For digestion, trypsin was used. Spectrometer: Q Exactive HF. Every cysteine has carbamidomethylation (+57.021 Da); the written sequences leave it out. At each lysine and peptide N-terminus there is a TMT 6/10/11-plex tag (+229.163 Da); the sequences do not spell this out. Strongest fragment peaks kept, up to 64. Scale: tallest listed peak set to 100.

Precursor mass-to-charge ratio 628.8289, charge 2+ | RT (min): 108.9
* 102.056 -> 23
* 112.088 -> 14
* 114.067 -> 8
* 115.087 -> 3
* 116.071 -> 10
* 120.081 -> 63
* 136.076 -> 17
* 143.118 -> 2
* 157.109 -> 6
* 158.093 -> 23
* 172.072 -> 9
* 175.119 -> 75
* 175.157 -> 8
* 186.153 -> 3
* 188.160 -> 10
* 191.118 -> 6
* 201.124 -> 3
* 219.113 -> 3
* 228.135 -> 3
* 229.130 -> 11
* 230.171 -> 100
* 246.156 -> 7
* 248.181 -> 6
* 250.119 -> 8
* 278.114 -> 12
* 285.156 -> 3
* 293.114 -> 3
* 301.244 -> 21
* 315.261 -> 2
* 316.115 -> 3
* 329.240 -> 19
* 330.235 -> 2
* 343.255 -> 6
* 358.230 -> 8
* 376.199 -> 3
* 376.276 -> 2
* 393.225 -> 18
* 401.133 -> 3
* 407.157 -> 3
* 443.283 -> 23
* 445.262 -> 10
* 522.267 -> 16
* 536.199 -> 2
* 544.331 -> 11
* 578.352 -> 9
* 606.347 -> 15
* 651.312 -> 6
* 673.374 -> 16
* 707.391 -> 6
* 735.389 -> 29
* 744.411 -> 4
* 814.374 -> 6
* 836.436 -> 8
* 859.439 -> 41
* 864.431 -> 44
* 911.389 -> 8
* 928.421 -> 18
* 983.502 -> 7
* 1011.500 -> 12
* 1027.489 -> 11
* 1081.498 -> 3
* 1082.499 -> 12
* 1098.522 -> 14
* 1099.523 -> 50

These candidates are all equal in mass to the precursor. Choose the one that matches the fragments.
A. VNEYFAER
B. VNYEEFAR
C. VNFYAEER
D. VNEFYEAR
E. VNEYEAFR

Option B.

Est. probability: 0.99
Peak assignments: 102.056 is E immonium | 112.088 is R-NH3 immonium | 120.081 is F immonium | 136.076 is Y immonium | 157.109 is y1-H2O | 158.093 is y1-NH3 | 175.119 is y1 | 191.118 is int. FA-CO | 219.113 is int. FA | 229.130 is y2-NH3 | 230.171 is whole tag | 246.156 is y2 | 250.119 is int. NY-CO | 278.114 is int. NY | 293.114 is int. YE | 301.244 is a1 | 329.240 is b1 | 376.199 is y3-NH3 | 393.225 is y3 | 407.157 is int. NYE | 443.283 is b2 | 522.267 is y4 | 536.199 is int. NYEE | 578.352 is a3 | 606.347 is b3 | 651.312 is y5 | 707.391 is a4 | 735.389 is b4 | 814.374 is y6 | 836.436 is a5 | 864.431 is b5 | 911.389 is y7-NH3 | 928.421 is y7 | 983.502 is a6 | 1011.500 is b6